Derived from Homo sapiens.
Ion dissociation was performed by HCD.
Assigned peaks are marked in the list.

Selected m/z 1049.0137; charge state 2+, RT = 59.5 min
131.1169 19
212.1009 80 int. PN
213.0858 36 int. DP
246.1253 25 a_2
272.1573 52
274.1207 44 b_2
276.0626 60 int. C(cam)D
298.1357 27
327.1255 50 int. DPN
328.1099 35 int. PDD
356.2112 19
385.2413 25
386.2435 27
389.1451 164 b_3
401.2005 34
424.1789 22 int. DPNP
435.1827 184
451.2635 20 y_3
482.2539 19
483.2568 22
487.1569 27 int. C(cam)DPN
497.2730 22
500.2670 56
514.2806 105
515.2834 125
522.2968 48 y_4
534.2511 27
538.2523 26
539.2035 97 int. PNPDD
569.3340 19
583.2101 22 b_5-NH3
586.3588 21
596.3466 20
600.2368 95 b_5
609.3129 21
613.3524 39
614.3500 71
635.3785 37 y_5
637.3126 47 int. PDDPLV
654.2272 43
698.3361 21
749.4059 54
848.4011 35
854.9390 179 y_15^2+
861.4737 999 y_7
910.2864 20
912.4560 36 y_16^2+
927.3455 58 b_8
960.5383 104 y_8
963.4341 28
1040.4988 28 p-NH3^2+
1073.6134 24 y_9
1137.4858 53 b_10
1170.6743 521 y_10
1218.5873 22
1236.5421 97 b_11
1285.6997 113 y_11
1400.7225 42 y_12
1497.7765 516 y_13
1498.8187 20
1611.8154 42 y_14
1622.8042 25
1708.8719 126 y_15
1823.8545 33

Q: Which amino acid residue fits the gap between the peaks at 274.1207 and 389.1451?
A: Spacing 115.0244 -> aspartate (D), residue mass 115.0269.

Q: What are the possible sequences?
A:
1. LC(cam)DPNPDDPLVPEIARIY | secure, 99%

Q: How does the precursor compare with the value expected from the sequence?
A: Taking 1049.0197 as the calculated m/z, the error equals -5.7 ppm.

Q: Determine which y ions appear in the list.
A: y3, y4, y5, y7, y8, y9, y10, y11, y12, y13, y14, y15 and y16.

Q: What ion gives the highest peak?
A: Peak m/z 861.4737 -> y_7: the last 7 residues (PEIARIY), charge 1+.

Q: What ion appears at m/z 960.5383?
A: At m/z 960.5383 the ion is y_8, which denotes the last 8 residues (VPEIARIY), charge 1+.